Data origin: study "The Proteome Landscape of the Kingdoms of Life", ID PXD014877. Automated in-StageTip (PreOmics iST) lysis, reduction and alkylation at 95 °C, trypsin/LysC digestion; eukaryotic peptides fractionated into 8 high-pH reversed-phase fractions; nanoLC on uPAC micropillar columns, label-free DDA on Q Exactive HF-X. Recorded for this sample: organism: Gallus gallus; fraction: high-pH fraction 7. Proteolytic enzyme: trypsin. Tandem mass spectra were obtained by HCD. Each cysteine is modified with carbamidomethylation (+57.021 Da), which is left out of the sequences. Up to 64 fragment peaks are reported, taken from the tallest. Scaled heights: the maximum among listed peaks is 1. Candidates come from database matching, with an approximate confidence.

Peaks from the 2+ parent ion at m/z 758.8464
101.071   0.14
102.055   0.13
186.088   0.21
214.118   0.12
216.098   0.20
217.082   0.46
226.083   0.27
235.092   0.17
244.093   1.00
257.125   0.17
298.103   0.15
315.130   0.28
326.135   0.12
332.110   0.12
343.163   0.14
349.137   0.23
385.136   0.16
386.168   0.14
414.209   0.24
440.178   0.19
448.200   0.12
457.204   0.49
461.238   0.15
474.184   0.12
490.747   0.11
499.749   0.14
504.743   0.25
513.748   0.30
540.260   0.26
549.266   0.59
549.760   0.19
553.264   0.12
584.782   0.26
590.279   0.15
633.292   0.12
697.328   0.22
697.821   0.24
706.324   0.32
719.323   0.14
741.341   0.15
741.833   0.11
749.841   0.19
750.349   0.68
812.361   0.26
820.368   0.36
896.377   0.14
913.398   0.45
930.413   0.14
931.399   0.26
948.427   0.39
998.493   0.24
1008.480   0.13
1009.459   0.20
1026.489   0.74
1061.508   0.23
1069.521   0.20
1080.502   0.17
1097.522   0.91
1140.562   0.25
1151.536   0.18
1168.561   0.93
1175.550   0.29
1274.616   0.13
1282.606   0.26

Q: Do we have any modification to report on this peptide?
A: No modifications to list.

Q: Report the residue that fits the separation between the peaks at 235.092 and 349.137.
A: The residue matching the gap of 114.045 is asparagine (N), residue mass 114.043.

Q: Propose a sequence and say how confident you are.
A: QERPGEDTLAANES (0.99)

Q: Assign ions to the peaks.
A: 244.093 is internal NE | 1168.561 is b11 | 1097.522 is b10 | 1026.489 is b9 | 549.266 is b10++ | 457.204 is b8++ | 217.082 is y2-H2O | 913.398 is b8 | 820.368 is y8 | 706.324 is b13++ | 513.748 is b9++ | 315.130 is internal ANE | 226.083 is internal NE-H2O | 584.782 is b11++ | 812.361 is b7 | 931.399 is y9-H2O | 540.260 is b10-H2O++ | 1282.606 is b12 | 1140.562 is a11 | 504.743 is b9-H2O++ | 414.209 is b3 | 998.493 is a9 | 697.821 is b13-NH3++ | 349.137 is y3 | 697.328 is b6 | 186.088 is internal AN | 216.098 is internal NE-CO | 1069.521 is a10 | 1009.459 is b9-NH3 | 749.841 is prec-H2O++ | 1151.536 is b11-NH3 | 257.125 is internal AAN | 235.092 is y2 | 1080.502 is b10-NH3 | 101.071 is a1 | 896.377 is b8-NH3 | 386.168 is internal AANE | 1008.480 is b9-H2O | 102.055 is immonium E | 474.184 is y5-NH3 | 332.110 is y3-NH3 | 633.292 is b12-NH3++ | 448.200 is b8-H2O++

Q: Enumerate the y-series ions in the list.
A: y2, y3 and y8.

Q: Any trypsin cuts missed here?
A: No missed cleavages.

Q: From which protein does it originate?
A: Gag-Pol polyprotein (R4R041, Gallus gallus), residues 1590 to 1603 (shared; other genes: 6).

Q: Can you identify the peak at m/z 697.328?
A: The peak at m/z 697.328 is the ion b6, which here means the first 6 residues (QERPGE), charge 1+.